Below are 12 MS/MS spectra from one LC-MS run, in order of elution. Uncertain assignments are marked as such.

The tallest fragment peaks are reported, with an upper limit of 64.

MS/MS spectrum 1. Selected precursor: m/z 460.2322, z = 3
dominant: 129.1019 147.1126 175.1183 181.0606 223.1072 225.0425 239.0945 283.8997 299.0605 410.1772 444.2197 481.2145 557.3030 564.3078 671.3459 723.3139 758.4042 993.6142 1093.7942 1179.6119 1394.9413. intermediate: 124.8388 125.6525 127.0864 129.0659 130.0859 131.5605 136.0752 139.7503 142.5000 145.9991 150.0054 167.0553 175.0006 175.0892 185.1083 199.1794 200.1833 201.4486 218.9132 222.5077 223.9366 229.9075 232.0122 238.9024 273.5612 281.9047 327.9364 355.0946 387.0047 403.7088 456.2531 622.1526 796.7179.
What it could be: not identified

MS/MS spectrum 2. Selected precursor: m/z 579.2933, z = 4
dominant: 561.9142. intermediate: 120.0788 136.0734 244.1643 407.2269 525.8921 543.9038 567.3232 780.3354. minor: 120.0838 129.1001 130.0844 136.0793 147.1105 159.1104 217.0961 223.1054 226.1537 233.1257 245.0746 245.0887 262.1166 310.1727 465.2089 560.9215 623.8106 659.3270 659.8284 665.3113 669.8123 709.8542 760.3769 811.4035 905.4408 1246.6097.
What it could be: unidentified

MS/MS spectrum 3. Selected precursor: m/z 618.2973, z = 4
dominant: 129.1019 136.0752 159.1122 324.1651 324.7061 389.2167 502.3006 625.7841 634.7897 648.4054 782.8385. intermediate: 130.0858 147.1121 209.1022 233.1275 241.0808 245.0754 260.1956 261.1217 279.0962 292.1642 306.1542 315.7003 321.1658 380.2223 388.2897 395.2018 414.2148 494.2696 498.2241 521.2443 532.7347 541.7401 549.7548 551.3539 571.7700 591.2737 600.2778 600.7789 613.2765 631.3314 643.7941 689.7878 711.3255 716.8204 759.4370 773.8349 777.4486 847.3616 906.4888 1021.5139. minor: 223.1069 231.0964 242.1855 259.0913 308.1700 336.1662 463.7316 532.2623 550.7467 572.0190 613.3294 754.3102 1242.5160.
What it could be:
1) SVHAVHSHADGTSYDEEPYKIK (confidence 99%)
Matched peaks: y1 (147.1121), y2 (260.1956), y3 (388.2897), y4 (551.3539), y5 (648.4054), y5++ (324.7061), y6 (777.4486), y7 (906.4888), y8 (1021.5139), y20++++ (571.7700), b3 (324.1651), b4 (395.2018), b5 (494.2696), b6 (631.3314), b9++ (463.7316), b10++ (521.2443), b11++ (549.7548), b12++ (600.2778), b13++ (643.7941), b15++ (782.8385), b16++ (847.3616), y1-H2O (129.1019), y1-NH3 (130.0858), y2-H2O (242.1855), y6-H2O (759.4370), y6-H2O++ (380.2223), b3-H2O (306.1542), b12-H2O++ (591.2737), b13-H2O++ (634.7897), b15-H2O++ (773.8349), a2 (159.1122), internal-HA (209.1022), internal-EE-CO (231.0964), internal-PY-CO (233.1275), internal-EE-H2O (241.0808), internal-DE (245.0754), internal-EE (259.0913), internal-PY (261.1217), internal-YD (279.0962), internal-YK (292.1642), internal-VHA (308.1700), internal-PYK (389.2167), internal-PYKI (502.3006), imm Y (136.0752), y20++++ isotope (572.0190), b12++ isotope (600.7789)

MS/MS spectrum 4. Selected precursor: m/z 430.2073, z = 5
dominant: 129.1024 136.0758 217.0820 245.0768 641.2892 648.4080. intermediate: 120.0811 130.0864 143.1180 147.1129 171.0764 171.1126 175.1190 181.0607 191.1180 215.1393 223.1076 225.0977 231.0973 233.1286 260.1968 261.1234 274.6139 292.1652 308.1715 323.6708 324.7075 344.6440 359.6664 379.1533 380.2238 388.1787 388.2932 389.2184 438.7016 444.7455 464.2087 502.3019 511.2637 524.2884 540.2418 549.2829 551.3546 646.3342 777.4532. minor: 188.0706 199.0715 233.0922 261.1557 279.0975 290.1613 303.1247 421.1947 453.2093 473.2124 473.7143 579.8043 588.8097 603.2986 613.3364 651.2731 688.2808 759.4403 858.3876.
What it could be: unassigned

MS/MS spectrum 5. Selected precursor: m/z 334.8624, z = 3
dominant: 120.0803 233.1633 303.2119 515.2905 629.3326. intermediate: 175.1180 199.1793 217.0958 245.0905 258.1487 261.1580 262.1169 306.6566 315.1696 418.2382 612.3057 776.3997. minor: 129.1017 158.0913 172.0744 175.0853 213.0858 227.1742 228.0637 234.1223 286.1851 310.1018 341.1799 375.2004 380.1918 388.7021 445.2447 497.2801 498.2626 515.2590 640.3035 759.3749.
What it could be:
1) ILAWTDKR (confidence 90%)
Matched peaks: y1 (175.1180), y2 (303.2119), y3 (418.2382), y6 (776.3997), y6++ (388.7021), y7++ (445.2447), b2 (227.1742), y1-NH3 (158.0913), y2-NH3 (286.1851), y6-NH3 (759.3749), y6-NH3++ (380.1918), a2 (199.1793)

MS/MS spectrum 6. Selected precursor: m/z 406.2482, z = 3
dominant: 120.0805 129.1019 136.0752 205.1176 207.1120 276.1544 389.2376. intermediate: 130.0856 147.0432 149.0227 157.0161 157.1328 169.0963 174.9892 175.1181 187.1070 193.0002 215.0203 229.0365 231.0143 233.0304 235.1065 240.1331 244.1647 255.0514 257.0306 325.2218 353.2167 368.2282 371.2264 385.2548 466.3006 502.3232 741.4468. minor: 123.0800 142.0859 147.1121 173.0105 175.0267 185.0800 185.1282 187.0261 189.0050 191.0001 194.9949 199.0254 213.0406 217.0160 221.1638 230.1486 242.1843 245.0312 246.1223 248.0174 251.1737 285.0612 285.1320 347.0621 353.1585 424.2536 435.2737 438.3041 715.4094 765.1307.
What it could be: no peptide assigned

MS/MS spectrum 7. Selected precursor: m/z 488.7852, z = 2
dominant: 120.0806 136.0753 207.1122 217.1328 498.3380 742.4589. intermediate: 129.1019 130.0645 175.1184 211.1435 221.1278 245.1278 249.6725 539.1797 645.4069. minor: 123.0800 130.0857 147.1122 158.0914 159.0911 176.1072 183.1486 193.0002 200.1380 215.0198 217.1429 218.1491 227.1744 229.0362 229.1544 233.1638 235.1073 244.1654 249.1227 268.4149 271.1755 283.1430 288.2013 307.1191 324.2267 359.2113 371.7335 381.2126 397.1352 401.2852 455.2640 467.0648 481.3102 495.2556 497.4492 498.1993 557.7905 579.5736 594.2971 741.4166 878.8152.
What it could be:
1) SLMFPLLR (confidence 80%)
Matched peaks: y1 (175.1184), y2 (288.2013), y3 (401.2852), y4 (498.3380), y4++ (249.6725), y5 (645.4069), y1-NH3 (158.0914), y2-NH3 (271.1755), y4-NH3 (481.3102), internal-PLL (324.2267), imm F (120.0806)

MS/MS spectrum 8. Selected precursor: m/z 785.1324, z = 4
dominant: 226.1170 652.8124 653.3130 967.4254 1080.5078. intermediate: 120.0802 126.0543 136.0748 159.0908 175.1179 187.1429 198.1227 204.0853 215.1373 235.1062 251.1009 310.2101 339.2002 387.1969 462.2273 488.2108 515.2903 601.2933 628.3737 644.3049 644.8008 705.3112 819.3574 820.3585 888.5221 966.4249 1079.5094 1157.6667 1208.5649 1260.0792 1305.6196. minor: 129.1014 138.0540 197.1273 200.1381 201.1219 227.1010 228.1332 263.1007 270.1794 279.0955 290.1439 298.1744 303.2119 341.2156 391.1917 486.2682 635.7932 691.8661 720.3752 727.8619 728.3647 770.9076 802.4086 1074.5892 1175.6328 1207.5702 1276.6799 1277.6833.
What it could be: no confident match

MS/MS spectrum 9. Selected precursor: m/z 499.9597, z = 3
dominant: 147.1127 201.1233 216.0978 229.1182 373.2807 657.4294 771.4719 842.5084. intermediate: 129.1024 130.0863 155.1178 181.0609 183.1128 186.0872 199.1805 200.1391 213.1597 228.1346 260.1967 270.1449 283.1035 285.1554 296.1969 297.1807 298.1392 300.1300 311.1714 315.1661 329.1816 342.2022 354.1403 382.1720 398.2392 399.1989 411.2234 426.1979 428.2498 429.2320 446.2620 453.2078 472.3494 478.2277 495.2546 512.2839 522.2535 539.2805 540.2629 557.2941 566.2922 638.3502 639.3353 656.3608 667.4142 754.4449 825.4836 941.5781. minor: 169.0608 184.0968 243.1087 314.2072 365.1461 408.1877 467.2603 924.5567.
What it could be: unknown

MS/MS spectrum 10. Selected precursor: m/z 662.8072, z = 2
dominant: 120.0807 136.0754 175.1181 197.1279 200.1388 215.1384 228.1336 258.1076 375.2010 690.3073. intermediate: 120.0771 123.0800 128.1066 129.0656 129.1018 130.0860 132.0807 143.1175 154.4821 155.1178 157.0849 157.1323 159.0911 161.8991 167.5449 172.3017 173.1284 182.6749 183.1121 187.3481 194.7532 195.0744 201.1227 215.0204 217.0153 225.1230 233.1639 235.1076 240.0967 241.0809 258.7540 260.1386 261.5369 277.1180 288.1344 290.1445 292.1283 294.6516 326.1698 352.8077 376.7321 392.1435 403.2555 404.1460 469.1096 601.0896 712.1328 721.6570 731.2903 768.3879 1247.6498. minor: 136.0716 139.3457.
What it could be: not identified

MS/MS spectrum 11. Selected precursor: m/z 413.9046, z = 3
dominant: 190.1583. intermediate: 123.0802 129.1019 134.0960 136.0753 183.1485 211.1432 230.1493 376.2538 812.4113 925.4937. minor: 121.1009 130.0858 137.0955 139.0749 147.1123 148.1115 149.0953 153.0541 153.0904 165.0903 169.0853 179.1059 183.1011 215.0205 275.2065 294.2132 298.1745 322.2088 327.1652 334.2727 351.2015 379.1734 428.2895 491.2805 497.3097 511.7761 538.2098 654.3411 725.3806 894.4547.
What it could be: none found

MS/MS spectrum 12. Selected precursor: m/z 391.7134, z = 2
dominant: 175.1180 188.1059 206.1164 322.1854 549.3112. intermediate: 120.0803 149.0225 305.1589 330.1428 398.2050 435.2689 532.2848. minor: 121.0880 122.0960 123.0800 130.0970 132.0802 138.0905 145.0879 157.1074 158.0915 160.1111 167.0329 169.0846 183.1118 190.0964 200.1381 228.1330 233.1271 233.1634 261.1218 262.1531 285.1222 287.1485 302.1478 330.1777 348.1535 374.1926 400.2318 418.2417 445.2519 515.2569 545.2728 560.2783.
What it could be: unidentified

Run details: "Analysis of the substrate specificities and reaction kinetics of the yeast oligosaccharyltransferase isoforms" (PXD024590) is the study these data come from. Taxonomy: Saccharomyces cerevisiae. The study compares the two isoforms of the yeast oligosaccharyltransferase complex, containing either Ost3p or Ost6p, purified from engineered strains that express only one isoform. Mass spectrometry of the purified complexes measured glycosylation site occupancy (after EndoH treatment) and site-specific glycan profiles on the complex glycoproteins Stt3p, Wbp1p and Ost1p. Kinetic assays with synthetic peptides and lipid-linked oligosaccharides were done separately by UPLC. Immunopurified OST complexes (Ost4-1D4 tag) digested by FASP with trypsin; for site occupancy, peptides deglycosylated with EndoH; C18 ZipTip desalting; nanoLC C18 on Q Exactive, HCD data-dependent MS/MS (400–2000 m/z for occupancy, 800–2000 m/z for glycoprofiling). Conditions of this sample: strain: BY4742 derivative; material: purified oligosaccharyltransferase complex; genotype: OST3 complex only (ost6 deletion, OST3 overexpression, OST4-1D4 tag); extract: tryptic peptides, EndoH deglycosylated. Protein digestion was performed with trypsin. MS instrument: Q Exactive | fragmentation: HCD.